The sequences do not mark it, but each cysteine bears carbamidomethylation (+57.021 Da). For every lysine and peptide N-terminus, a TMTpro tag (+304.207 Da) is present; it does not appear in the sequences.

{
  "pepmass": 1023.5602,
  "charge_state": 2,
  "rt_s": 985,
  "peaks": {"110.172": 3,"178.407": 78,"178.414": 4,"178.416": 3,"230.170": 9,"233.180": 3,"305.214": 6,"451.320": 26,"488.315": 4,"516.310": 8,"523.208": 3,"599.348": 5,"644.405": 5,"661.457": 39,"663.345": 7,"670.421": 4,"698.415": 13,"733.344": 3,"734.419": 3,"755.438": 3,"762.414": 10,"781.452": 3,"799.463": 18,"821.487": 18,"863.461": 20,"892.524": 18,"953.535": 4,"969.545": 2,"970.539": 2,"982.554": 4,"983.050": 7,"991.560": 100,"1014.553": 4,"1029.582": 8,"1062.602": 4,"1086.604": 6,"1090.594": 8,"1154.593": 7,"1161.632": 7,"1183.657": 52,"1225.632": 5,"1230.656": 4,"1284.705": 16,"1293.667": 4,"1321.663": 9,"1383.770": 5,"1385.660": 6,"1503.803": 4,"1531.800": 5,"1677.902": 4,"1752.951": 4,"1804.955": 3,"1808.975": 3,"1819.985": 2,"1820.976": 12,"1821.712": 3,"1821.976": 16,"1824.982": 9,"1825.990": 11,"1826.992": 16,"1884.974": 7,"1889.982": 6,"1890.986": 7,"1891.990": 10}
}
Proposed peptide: PNM(ox)VTPGHACPIK
Match confidence: very high, 99%
Modified residues: oxidation on M3 | Elemental formula: C77[13C]14H150N20[15N]4O24S2 | Share of listed intensity explained: 63% | From protein: Fructose-bisphosphate aldolase C (ALDOC, P09972) | Taxon: Homo sapiens
Annotation: 305.214: whole tag, 451.320: y1, 488.315: a2, 516.310: b2, 523.208: int PGHAC, 599.348: b3-CH4SO, 661.457: y3, 663.345: b3, 698.415: b4-CH4SO, 733.344: b11-NH3 2+, 734.419: a4, 762.414: b4, 799.463: b5-CH4SO, 821.487: y4, 863.461: b5, 892.524: y5, 953.535: b7-CH4SO, 991.560: prec-CH4SO 2+, 1014.553: prec-H2O 2+, 1029.582: y6, 1086.604: y7, 1090.594: b8-CH4SO, 1154.593: b8, 1161.632: b9-CH4SO, 1183.657: y8, 1225.632: b9, 1284.705: y9, 1321.663: b10-CH4SO, 1383.770: y10, 1385.660: b10, 1531.800: b12-CH4SO

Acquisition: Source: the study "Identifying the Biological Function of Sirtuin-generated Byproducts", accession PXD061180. The sample originates from Homo sapiens. The sample: strain: HCT116; material: cell lysate; extract: soluble fraction after 48-58 °C heat gradient; multiplexed treatments: water control, O-acetyl-ADP-ribose, ADP-ribose, nicotinamide, NAD, AMP (1 mM each). The protein sample was treated with trypsin for digestion. MS instrument: Orbitrap Fusion Lumos | fragmentation: HCD.